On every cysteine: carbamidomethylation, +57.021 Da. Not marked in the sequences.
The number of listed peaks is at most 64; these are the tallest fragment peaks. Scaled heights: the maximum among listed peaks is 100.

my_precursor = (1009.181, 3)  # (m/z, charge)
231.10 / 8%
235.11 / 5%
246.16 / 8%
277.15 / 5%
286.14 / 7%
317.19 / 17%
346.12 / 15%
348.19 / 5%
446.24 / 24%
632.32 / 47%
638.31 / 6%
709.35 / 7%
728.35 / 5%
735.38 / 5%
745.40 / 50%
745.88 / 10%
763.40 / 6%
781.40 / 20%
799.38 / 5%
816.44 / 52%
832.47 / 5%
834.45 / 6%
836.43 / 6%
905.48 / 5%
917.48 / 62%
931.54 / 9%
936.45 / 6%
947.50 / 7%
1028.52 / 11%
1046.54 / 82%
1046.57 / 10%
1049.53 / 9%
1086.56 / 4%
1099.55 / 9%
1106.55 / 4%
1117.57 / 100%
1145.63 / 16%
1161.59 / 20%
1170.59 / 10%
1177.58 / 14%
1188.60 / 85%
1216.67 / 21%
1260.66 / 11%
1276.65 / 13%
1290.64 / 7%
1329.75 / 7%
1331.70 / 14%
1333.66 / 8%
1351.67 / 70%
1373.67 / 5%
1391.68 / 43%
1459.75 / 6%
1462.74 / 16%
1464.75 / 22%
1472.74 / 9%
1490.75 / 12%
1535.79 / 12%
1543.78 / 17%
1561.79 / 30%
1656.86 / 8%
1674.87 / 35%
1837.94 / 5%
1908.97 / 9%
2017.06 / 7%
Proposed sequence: TEDPLTAAHLGAVDVALYAAETALWEAAR
Estimated probability: 99%
Not ruled out: none
Chemical formula: C135H209N35O44
Cleavages seen: 24 of 28
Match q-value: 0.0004
Taxon: Streptomyces rimosus
Measured neutral mass: 3024.521 Da
Order taken from the database: P4-A7, A28-R29
Fragment ions:
231.10 / 8% b2
235.11 / 5% internal YA
246.16 / 8% y2
277.15 / 5% internal LY
286.14 / 7% internal AVD
317.19 / 17% y3
346.12 / 15% b3
348.19 / 5% internal ALY
446.24 / 24% y4
632.32 / 47% y5
638.31 / 6% n/a
709.35 / 7% n/a
728.35 / 5% b7
735.38 / 5% n/a
745.40 / 50% y6
745.88 / 10% b15²⁺
763.40 / 6% n/a
781.40 / 20% b16²⁺
799.38 / 5% b8
816.44 / 52% y7
832.47 / 5% n/a
834.45 / 6% n/a
836.43 / 6% n/a
905.48 / 5% n/a
917.48 / 62% y8
931.54 / 9% n/a
936.45 / 6% b9
947.50 / 7% n/a
1028.52 / 11% y9-H2O
1046.54 / 82% y9
1046.57 / 10% n/a
1049.53 / 9% b10
1086.56 / 4% n/a
1099.55 / 9% y10-H2O
1106.55 / 4% b11
1117.57 / 100% y10
1145.63 / 16% n/a
1161.59 / 20% n/a
1170.59 / 10% y11-H2O
1177.58 / 14% b12
1188.60 / 85% y11
1216.67 / 21% n/a
1260.66 / 11% n/a
1276.65 / 13% b13
1290.64 / 7% n/a
1329.75 / 7% n/a
1331.70 / 14% y26-H2O²⁺
1333.66 / 8% y12-H2O
1351.67 / 70% y12
1373.67 / 5% b14-H2O
1391.68 / 43% b14
1459.75 / 6% n/a
1462.74 / 16% y28²⁺
1464.75 / 22% y13
1472.74 / 9% b15-H2O
1490.75 / 12% b15
1535.79 / 12% y14
1543.78 / 17% b16-H2O
1561.79 / 30% b16
1656.86 / 8% b17-H2O
1674.87 / 35% b17
1837.94 / 5% b18
1908.97 / 9% b19
2017.06 / 7% n/a

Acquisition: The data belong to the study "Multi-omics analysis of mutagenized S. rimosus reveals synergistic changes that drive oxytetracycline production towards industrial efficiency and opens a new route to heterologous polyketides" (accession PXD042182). The material is from Streptomyces rimosus subsp. rimosus. Recorded for this sample: material: cells. Proteolytic enzyme: trypsin. Recorded on Q Exactive HF. Multiply charged fragments may be listed at their singly charged m/z, since the data were charge-deconvoluted.